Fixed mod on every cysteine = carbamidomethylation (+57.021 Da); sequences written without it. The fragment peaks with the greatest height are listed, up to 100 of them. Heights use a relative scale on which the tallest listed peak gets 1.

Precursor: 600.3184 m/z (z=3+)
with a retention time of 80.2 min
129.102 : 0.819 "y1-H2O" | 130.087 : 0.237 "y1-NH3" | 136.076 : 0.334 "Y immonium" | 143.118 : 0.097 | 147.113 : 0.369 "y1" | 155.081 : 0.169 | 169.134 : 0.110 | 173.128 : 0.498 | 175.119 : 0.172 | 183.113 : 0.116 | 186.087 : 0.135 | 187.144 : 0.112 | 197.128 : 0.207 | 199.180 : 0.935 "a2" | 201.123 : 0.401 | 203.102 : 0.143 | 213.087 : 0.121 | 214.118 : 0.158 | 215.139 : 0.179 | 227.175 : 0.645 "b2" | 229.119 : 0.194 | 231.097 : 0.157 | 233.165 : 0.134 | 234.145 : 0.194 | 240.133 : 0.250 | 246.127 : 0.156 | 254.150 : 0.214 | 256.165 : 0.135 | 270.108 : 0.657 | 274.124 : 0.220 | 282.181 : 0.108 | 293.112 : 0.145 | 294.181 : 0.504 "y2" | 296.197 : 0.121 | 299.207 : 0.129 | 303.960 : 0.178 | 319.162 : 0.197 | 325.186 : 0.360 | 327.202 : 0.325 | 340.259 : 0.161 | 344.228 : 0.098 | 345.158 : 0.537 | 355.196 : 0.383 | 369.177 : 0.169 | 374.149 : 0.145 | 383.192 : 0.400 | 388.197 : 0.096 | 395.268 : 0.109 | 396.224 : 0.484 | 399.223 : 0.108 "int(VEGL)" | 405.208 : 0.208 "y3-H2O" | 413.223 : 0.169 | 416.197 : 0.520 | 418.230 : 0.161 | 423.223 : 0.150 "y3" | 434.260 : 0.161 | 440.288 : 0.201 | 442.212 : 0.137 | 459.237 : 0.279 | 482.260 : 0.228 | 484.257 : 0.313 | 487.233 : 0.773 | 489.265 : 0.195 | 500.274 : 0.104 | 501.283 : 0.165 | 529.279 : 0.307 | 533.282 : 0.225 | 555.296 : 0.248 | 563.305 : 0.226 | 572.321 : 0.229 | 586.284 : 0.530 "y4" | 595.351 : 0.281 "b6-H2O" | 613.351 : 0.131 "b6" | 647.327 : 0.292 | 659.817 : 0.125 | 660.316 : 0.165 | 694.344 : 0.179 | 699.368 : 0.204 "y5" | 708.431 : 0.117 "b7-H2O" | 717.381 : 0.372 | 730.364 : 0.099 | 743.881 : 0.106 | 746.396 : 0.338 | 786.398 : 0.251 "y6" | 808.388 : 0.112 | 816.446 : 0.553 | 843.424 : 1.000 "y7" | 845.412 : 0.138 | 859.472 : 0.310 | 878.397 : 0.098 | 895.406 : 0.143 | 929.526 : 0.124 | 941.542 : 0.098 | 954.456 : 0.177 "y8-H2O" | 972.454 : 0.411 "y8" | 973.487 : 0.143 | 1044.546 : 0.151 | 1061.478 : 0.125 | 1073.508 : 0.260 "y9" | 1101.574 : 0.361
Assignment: ILTVEGLTEGSLYEFK
P(correct): 99%
PTMs: none
Formula: C83H131N17O27
Monoisotopic mass: 1797.9400 Da
Precursor mass error: -3.7 ppm
Cleavages seen: 11 of 15
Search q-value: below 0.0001
Protein: Myomesin 2 (Myom2, Q14BI5)
Location: 769-784
Taxon: Mus musculus
Order not shown by the fragments: T3-G6

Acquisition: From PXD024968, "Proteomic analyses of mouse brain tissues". The sample was obtained from Mus musculus. Enzyme used for proteolysis: trypsin. The measurements used Q Exactive HF as the mass spectrometer and HCD for fragmentation.